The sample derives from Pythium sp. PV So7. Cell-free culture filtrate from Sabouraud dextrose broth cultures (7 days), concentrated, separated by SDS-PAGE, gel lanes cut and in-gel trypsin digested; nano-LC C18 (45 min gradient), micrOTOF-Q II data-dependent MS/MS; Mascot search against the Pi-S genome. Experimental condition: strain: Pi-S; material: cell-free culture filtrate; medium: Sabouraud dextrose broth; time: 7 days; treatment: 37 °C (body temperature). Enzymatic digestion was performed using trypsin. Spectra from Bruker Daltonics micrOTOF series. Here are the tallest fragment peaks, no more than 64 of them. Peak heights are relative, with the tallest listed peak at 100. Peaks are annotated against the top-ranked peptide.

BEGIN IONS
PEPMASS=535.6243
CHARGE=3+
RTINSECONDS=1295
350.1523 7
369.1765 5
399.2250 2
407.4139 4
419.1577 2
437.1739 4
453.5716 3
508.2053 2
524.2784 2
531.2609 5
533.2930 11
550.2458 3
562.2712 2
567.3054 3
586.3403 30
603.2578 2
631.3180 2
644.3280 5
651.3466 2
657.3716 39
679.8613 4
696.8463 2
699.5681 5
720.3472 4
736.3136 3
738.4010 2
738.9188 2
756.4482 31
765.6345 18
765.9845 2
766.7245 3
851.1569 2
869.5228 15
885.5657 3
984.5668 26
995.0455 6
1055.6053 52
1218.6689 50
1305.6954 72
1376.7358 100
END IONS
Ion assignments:
* 369.1765 = b4-H2O+
* 399.2250 = AN(deam)IV internal
* 550.2458 = b5+
* 586.3403 = y4+
* 657.3716 = y5+
* 679.8613 = y12-H2O++
* 736.3136 = b7+
* 738.4010 = y13++
* 756.4482 = y6+
* 869.5228 = y7+
* 984.5668 = y8+
* 1055.6053 = y9+
* 1218.6689 = y10+
* 1305.6954 = y11+
* 1376.7358 = y12+
Assignment: EVASYAN(deam)IVAPWKR (secure)
Elemental formula: C74H113N19O21